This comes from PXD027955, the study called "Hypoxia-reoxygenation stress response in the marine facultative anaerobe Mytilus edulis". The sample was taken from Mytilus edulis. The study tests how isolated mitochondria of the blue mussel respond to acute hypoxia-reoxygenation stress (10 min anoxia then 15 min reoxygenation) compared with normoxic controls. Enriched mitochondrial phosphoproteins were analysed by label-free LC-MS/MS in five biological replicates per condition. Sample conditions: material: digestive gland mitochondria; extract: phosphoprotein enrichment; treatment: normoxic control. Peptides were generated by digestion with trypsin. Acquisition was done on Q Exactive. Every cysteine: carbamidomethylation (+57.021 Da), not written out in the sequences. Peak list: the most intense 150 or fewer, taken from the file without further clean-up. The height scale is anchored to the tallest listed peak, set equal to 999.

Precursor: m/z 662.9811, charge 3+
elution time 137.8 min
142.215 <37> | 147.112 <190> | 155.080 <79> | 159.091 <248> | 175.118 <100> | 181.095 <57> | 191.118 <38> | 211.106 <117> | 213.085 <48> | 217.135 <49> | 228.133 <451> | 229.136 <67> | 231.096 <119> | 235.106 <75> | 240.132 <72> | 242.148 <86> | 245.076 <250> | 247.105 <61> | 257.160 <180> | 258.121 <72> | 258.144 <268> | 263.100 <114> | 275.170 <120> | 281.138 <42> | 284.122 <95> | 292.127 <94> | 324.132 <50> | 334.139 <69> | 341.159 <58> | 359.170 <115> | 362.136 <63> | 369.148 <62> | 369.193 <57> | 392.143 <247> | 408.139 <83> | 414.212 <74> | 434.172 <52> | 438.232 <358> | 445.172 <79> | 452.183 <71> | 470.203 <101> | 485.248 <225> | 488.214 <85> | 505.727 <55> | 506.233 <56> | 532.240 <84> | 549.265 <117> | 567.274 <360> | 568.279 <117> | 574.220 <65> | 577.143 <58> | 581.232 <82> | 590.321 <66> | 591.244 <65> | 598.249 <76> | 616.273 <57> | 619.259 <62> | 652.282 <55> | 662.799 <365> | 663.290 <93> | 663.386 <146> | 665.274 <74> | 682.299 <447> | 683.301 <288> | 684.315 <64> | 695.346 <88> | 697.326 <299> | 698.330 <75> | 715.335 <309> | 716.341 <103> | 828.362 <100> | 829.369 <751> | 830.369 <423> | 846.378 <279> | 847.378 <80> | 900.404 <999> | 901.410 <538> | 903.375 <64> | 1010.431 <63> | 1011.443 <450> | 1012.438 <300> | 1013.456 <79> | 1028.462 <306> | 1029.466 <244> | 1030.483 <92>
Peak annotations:
147.112: y1
275.170: y2
438.232: y3
567.274: y4
682.299: y5
829.369: y6
900.404: y7
1028.462: y8
228.133: b2
414.212: b3
485.248: b4
715.335: b6
846.378: b7
257.160: y2-H2O
258.144: y2-NH3
549.265: y4-H2O
665.274: y5-NH3
1011.443: y8-NH3
505.727: y8-H2O++
211.106: b2-NH3
697.326: b6-H2O
828.362: b7-H2O
213.085: int(TE-H2O)
231.096: int(TE)
235.106: int(FD-CO)
242.148: int(IQ)
245.076: int(DE)
258.121: int(WA)
263.100: int(FD)
292.127: int(YQ)
334.139: int(AFD)
341.159: int(WAT-H2O)
359.170: int(WAT)
362.136: int(TEM)
392.143: int(FDE)
408.139: int(DEY)
488.214: int(WATE)
159.091: immonium W
229.136: b2 iso1
506.233: y8-H2O++ iso1
568.279: y4 iso1
683.301: y5 iso1
698.330: b6-H2O iso1
716.341: b6 iso1
830.369: y6 iso1
847.378: b7 iso1
901.410: y7 iso1
1012.438: y8-NH3 iso1
1029.466: y8 iso1
Peptide: VQWATEMIQAFDEYQK
Assignment confidence: high
Calculated monoisotopic mass: 1985.9193 Da; Precursor error: +1.1 ppm; Backbone bonds with an ion: 13 of 15; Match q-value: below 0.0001; From protein: Citramalyl-CoA lyase, mitochondrial (MEDL_57689, A0A8S3US95); Protein positions: 389-404; Neutral mass: 1985.921 Da; Residues the ladder does not order: V1-Q2, T5-E6